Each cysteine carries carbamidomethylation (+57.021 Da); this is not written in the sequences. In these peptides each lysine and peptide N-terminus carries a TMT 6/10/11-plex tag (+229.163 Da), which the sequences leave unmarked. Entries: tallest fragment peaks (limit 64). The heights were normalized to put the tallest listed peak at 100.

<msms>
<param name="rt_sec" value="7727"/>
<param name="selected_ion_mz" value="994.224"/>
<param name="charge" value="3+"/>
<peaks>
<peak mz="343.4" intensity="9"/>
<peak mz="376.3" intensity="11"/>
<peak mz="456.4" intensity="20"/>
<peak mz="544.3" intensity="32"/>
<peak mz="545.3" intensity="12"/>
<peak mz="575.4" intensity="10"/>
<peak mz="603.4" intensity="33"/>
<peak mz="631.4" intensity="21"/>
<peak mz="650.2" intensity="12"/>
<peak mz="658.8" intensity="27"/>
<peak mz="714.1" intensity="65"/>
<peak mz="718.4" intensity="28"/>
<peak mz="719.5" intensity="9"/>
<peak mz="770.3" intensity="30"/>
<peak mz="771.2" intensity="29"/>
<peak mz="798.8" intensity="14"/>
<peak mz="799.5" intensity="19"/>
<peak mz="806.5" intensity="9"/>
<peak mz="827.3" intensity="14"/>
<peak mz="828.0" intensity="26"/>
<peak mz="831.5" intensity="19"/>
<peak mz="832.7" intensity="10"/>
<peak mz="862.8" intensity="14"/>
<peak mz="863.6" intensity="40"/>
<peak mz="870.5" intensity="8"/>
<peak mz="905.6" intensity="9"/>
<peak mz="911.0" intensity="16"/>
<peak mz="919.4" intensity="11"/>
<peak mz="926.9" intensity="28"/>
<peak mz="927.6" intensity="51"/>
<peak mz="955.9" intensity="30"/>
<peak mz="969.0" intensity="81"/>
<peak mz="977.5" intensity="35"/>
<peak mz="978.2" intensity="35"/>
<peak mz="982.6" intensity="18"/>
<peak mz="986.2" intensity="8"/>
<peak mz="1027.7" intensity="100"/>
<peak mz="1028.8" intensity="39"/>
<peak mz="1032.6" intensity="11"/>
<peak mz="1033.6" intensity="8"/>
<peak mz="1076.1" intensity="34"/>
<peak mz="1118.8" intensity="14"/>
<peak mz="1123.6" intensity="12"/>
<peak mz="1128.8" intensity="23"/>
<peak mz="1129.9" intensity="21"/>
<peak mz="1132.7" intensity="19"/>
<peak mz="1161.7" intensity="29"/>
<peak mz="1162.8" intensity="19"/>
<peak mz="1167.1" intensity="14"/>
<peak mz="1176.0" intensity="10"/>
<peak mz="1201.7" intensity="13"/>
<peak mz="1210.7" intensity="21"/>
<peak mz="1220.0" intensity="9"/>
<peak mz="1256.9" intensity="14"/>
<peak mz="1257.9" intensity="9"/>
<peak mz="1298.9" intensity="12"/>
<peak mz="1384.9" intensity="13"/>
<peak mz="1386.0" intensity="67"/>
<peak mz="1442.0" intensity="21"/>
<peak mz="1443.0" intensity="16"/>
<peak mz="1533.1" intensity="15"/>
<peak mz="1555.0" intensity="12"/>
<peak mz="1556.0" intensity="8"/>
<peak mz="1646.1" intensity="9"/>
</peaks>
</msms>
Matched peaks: 376.3 (y_1) | 544.3 (y_3) | 631.4 (y_4) | 718.4 (y_5) | 831.5 (y_6) | 1027.7 (y_8) | 1128.8 (y_9) | 1256.9 (y_10) | 1384.9 (y_12) | 1442.0 (y_13) | 1555.0 (y_14) | 911.0 (y_16(2+)) | 806.5 (b_5) | 919.4 (b_6) | 1032.6 (b_7) | 1298.9 (b_9) | 650.2 (b_9(2+)) | 714.1 (b_10(2+)) | 926.9 (b_15(2+)) | 977.5 (b_16(2+)) | 1176.0 (b_20(2+)) | 1161.7 (b_8 or y_20(2+)) | 719.5 (y_5 isotope) | 832.7 (y_6 isotope) | 1028.8 (y_8 isotope) | 1033.6 (b_7 isotope) | 1129.9 (y_9 isotope) | 1257.9 (y_10 isotope) | 1443.0 (y_13 isotope) | 1556.0 (y_14 isotope)
Assignment: DVTNFLLEHQLGGAQTPVLSSPAK
Assignment confidence: confident, 99%
Calculated monoisotopic mass: 2979.6435 Da; Intensity explained: 45%; Bond coverage: 16 of 23; Source protein: PDI protein A prpA (PAPYR_5356, A0ABQ8UHW5); Protein positions: 147-170; Protein's organism: Paratrimastix pyriformis; Neutral mass: 2979.650 Da; Residues whose order the peaks leave open: D1-F5, G13-A14, P17-V18, P22-A23

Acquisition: The sample was taken from Paratrimastix pyriformis. Sample conditions: material: cells; tmt channels: differential centrifugation subcellular fractions (LOPIT). Proteolysis was carried out with trypsin. The instrument in this experiment was Orbitrap Fusion; ions were fragmented by CID. Expect fragment mass errors of up to 0.5 m/z.